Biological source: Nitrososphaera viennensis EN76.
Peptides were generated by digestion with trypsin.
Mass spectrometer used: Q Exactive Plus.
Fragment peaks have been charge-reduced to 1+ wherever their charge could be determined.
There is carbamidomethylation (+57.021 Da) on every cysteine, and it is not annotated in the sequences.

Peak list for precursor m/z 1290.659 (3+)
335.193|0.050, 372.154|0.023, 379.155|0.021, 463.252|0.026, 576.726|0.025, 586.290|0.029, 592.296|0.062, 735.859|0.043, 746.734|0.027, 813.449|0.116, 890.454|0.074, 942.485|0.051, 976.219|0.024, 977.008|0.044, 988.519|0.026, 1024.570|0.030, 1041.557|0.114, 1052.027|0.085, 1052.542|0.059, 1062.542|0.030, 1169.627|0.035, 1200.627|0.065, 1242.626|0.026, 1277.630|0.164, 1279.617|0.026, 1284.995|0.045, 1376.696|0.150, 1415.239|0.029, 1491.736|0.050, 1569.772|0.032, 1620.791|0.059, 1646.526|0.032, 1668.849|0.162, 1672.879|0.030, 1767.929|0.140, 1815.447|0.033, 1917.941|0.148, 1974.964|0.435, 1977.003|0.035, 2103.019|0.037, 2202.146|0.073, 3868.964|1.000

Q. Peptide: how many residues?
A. Number of residues: 37.

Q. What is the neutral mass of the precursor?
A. A neutral mass of 3868.955 Da follows from (m/z − 1.00728) × 3.

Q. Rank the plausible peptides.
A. IQGDATKVEVQGEDVVVKGPSLEDVSQTAANIEQSTK
Confidence: 99%
Other contenders: none

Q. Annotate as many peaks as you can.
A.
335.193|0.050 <y3+>, 372.154|0.023 <int(QGDA)>, 379.155|0.021 <unassigned>, 463.252|0.026 <y4+>, 576.726|0.025 <unassigned>, 586.290|0.029 <b6+>, 592.296|0.062 <y5+>, 735.859|0.043 <b14++>, 746.734|0.027 <unassigned>, 813.449|0.116 <b8+>, 890.454|0.074 <y8+>, 942.485|0.051 <b9+>, 976.219|0.024 <unassigned>, 977.008|0.044 <b19++>, 988.519|0.026 <unassigned>, 1024.570|0.030 <unassigned>, 1041.557|0.114 <b10+>, 1052.027|0.085 <y20++>, 1052.542|0.059 <unassigned>, 1062.542|0.030 <y10+>, 1169.627|0.035 <b11+>, 1200.627|0.065 <y23++>, 1242.626|0.026 <unassigned>, 1277.630|0.164 <y12+>, 1279.617|0.026 <unassigned>, 1284.995|0.045 <precursor-NH3+++>, 1376.696|0.150 <y13+>, 1415.239|0.029 <unassigned>, 1491.736|0.050 <y14+>, 1569.772|0.032 <b15+>, 1620.791|0.059 <y15+>, 1646.526|0.032 <unassigned>, 1668.849|0.162 <b16+>, 1672.879|0.030 <unassigned>, 1767.929|0.140 <b17+>, 1815.447|0.033 <unassigned>, 1917.941|0.148 <y18+>, 1974.964|0.435 <y19+>, 1977.003|0.035 <unassigned>, 2103.019|0.037 <y20+>, 2202.146|0.073 <y21+>, 3868.964|1.000 <unassigned>

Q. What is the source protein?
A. Large ribosomal subunit protein uL6 (rpl6p, A0A060HGG4), residues 129 to 165.

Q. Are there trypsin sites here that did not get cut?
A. n = 2; after K7 and K18.

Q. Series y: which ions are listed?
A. y3, y4, y5, y8, y10, y12, y13, y14, y15, y18, y19, y20, y21 and y23.

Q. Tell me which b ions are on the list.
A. b6, b8, b9, b10, b11, b14, b15, b16, b17 and b19.